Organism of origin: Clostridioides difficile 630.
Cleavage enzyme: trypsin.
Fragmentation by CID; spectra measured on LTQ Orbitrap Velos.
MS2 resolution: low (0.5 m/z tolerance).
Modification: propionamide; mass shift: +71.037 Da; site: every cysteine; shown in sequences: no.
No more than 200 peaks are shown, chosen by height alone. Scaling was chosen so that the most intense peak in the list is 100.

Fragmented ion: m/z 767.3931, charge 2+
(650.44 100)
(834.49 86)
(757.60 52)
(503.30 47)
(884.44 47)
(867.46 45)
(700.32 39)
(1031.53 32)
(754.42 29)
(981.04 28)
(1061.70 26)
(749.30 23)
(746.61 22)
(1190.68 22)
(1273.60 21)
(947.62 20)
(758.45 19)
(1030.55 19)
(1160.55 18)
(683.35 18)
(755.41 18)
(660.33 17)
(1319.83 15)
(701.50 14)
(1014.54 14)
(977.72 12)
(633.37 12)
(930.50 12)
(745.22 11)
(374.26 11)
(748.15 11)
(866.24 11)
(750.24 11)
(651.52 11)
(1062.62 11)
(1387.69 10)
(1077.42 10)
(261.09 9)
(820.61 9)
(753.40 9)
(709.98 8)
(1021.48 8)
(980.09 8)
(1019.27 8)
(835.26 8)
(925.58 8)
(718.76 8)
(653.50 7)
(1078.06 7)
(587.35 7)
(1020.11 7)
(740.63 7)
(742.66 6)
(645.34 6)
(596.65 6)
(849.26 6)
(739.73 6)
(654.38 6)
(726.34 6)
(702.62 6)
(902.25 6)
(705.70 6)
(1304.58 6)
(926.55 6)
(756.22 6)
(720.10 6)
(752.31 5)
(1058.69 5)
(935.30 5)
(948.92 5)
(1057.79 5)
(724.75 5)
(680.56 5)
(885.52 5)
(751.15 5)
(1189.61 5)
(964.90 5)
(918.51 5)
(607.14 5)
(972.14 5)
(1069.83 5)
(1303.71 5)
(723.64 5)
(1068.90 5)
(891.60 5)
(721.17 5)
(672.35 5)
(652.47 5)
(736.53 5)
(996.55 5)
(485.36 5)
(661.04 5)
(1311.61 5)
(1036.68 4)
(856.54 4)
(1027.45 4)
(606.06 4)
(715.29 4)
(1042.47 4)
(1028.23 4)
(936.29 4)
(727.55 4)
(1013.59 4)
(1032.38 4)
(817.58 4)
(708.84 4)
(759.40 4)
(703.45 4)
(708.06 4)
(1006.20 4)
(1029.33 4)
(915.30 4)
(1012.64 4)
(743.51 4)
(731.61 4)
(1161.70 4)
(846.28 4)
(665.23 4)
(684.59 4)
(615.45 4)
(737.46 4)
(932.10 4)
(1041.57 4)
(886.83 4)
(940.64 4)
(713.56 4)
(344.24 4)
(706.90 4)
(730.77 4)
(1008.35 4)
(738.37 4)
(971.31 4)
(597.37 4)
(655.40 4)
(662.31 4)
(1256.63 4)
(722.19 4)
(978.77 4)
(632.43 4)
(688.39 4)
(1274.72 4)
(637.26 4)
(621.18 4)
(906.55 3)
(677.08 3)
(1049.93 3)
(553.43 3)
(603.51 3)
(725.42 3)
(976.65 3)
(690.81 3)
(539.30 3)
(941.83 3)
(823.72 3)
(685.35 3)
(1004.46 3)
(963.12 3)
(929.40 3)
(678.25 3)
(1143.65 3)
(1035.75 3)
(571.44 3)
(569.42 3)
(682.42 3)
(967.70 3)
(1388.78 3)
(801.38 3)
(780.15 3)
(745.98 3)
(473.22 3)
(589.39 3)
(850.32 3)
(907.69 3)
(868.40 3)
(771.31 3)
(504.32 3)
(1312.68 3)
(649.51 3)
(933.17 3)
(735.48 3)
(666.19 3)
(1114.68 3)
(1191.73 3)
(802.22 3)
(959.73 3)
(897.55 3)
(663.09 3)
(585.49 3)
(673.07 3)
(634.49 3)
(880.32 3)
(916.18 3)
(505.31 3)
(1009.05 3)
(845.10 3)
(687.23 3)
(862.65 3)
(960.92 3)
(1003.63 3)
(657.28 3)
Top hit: DVEENLAIFELNK (confident)
Mods: none | Precursor mass error: -0.4 ppm | Share of listed intensity explained: 47% | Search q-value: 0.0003 | Precursor neutral mass: 1532.772 Da | Residues the ladder does not order: none
Annotation:
mz,ion
261.09,y2
374.26,y3
503.30,y4
650.44,y5
834.49,y7
947.62,y8
1061.70,y9
1190.68,y10
1319.83,y11
660.33,y11++
709.98,y12++
344.24,b3
473.22,b4
700.32,b6
771.31,b7
884.44,b8
1031.53,b9
1160.55,b10
1273.60,b11
1387.69,b12
633.37,y5-NH3
930.50,y8-NH3
683.35,b6-NH3
753.40,b7-H2O
754.42,b7-NH3
867.46,b8-NH3
1014.54,b9-NH3
1256.63,b11-NH3
504.32,y4 iso1
634.49,y5-NH3 iso1
651.52,y5 iso1
701.50,b6 iso1
755.41,b7-NH3 iso1
868.40,b8-NH3 iso1
885.52,b8 iso1
1032.38,b9 iso1
1062.62,y9 iso1
1161.70,b10 iso1
1191.73,y10 iso1
1274.72,b11 iso1
1388.78,b12 iso1